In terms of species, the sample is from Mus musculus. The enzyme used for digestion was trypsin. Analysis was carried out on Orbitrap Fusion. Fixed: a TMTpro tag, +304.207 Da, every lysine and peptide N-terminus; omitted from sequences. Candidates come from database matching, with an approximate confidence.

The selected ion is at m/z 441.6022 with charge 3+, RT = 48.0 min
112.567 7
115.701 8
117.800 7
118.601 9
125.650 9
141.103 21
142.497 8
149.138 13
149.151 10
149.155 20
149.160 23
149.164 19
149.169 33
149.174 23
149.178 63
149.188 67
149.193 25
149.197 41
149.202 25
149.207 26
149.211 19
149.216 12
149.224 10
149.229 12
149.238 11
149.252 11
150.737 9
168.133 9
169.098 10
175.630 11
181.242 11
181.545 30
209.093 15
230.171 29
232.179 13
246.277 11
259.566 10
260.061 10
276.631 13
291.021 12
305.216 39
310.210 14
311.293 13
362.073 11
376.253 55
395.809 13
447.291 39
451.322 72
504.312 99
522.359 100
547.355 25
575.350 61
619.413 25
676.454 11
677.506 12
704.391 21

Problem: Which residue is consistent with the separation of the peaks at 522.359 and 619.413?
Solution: Difference 97.054, in line with proline (P) (residue mass 97.053).

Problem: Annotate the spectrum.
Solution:
- cleaved tag, 305.216
- y3^2, 310.210
- b1, 376.253
- b2, 447.291
- y1, 451.322
- b3, 504.312
- y2, 522.359
- a4, 547.355
- b4, 575.350
- y3, 619.413
- b5, 704.391

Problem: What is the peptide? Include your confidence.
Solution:
1) AAGAEPAK, near certain, 99%

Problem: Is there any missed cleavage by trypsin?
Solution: No.